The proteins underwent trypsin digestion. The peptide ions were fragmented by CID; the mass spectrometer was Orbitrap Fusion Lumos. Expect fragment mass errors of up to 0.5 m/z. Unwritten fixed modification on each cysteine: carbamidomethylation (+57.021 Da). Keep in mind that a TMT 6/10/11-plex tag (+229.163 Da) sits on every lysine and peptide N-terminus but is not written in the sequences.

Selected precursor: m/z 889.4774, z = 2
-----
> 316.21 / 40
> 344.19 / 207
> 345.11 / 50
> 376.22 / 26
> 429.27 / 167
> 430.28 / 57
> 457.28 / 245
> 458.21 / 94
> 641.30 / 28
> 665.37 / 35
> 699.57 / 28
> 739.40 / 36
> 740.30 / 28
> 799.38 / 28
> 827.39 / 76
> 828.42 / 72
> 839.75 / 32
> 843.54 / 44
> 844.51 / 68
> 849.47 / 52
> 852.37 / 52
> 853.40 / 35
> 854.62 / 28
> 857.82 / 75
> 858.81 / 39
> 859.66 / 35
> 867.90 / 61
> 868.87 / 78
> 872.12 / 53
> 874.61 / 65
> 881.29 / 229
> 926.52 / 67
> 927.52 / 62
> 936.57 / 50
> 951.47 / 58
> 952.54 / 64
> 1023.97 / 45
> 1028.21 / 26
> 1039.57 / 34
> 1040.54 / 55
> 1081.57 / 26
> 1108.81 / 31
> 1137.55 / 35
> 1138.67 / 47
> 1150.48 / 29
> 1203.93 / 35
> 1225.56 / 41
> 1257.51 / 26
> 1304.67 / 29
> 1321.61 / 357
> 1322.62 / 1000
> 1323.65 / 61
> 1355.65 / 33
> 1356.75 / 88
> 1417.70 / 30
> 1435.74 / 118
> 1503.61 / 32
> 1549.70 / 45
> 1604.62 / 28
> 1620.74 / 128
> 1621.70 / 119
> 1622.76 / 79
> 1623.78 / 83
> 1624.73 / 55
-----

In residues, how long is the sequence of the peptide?
A total of 14 residues.

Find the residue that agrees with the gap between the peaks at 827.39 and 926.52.
The spacing comes out at 99.13. That corresponds to valine (V), residue mass 99.07.

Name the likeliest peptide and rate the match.
NLPSGEVLCGVFTR, 99%

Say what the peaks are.
739.40	y6
852.37	y7
951.47	y8
1137.55	y10
1321.61	y12
344.19	b1
457.28	b2
641.30	b4
827.39	b6
926.52	b7
1039.57	b8
1355.65	b11
1304.67	y12-NH3
1417.70	y13-NH3
316.21	a1
429.27	a2
799.38	a6
881.29	precursor-NH3++
458.21	b2 isotope
853.40	y7 isotope

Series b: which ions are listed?
b1, b2, b4, b6, b7, b8 and b11.

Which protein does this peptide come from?
Probable ATP-dependent RNA helicase DDX60 (DDX60, Q8IY21), residues 835 to 848.

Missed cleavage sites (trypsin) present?
The peptide contains none.

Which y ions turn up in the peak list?
y6, y7, y8, y10 and y12.